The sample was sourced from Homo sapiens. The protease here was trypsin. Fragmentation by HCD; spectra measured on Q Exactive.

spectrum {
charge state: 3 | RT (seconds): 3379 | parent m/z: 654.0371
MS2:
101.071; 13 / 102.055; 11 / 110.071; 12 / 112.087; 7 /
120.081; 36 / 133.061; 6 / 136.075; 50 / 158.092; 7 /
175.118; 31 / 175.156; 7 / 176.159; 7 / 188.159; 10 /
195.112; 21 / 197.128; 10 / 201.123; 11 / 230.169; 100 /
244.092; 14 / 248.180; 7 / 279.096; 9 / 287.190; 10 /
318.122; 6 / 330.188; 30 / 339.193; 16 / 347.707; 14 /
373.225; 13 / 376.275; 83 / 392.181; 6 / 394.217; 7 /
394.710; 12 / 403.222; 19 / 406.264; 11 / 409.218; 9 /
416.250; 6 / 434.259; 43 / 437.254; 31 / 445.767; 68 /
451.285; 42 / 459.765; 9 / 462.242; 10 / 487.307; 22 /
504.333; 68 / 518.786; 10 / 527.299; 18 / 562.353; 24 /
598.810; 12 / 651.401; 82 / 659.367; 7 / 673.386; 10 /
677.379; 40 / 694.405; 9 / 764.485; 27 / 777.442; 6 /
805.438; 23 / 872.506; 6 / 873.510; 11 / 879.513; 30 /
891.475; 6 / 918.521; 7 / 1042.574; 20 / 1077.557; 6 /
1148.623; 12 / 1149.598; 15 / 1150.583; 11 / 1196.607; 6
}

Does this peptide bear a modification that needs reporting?
Yes, the peptide has a TMT 6/10/11-plex tag on K3 and a TMT 6/10/11-plex tag on K12.

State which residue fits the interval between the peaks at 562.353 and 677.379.
Between the peaks lies a gap of 115.026, matching aspartate (D), for which the residue mass is 115.027.

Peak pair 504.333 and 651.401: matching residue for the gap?
The gap is 147.068, which matches phenylalanine (F), residue mass 147.068.

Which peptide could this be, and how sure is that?
GFK(+229.16)DQIYDIFQK(+229.16)
Match confidence: confident

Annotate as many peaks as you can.
230.169 [cleaved tag], 376.275 [y1], 651.401 [y3], 504.333 [y2], 136.075 [immonium Y], 677.379 [b4], 120.081 [immonium F], 330.188 [b4-H2O++], 879.513 [y5], 764.485 [y4], 562.353 [b3], 805.438 [b5], 487.307 [y2-NH3], 1042.574 [y6], 403.222 [b5++], 339.193 [b4++], 244.092 [internal DQ], 101.071 [immonium Q], 598.810 [b8++], 394.710 [b5-NH3++], 279.096 [internal YD], 459.765 [b6++], 659.367 [b4-H2O], 394.217 [b5-H2O++], 918.521 [b6], 392.181 [internal IYD], 1196.607 [b8], 777.442 [a5]

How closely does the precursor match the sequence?
Error +1.2 ppm vs. calculated m/z 654.0363.

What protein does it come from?
Eukaryotic initiation factor 4A-I (EIF4A1, P60842), residues 191 to 202.